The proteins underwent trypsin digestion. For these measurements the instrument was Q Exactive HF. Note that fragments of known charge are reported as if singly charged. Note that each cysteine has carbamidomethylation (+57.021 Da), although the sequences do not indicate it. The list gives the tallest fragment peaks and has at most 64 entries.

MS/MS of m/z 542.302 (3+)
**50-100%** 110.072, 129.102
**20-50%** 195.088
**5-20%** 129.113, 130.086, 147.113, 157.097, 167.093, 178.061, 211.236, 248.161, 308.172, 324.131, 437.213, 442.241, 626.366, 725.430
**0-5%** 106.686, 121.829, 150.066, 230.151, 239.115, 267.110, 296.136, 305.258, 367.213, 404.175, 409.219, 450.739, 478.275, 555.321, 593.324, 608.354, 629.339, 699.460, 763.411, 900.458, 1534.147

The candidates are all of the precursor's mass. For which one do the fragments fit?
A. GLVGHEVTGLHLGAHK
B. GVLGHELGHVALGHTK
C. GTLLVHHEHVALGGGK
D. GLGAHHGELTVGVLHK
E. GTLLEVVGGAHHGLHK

The answer is B. Compare the matched b and y ions: 1 for A, 9 for B, 1 for C, 1 for D and 1 for E.

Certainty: confident
Peaks accounted for:
110.072 → immonium H
129.102 → a2
130.086 → y1-17
147.113 → y1
157.097 → b2
167.093 → int GH-28
195.088 → int GH
230.151 → y2-18
239.115 → int HT
248.161 → y2
267.110 → int HE
296.136 → int GHT
308.172 → int LGH
324.131 → int GHE
367.213 → y3-18
409.219 → int LGHT
437.213 → int LGHE
442.241 → y4
450.739 → b9^2
555.321 → y5
608.354 → y6-18
626.366 → y6
725.430 → y7
763.411 → b8